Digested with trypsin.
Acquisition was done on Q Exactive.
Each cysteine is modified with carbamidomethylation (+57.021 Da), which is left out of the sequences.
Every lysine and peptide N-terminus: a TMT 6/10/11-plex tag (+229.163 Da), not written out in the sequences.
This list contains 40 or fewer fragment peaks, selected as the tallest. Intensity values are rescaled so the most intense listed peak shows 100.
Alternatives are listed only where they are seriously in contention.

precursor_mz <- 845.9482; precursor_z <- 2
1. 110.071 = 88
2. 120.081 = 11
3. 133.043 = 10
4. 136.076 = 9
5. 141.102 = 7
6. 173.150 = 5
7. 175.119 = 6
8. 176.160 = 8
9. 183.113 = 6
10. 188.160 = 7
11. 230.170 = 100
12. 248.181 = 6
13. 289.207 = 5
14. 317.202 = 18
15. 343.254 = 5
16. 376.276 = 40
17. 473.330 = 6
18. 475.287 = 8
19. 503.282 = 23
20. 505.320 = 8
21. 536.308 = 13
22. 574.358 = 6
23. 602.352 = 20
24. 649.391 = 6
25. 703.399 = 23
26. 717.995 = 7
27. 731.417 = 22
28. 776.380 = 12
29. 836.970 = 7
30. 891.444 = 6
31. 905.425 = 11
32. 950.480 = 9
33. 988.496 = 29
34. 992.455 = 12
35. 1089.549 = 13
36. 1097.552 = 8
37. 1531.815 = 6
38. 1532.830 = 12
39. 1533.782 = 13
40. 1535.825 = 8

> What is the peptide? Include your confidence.
SWVTPCPEEK
Match probability: 0.99
Alternative assignments: none

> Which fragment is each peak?
133.043: C(cam) immonium, 230.170: cleaved tag, 289.207: a1, 317.202: b1, 376.276: y1, 475.287: a2, 503.282: b2, 505.320: y2, 574.358: a3, 602.352: b3, 703.399: b4, 731.417: y4, 891.444: y5, 988.496: y6, 1089.549: y7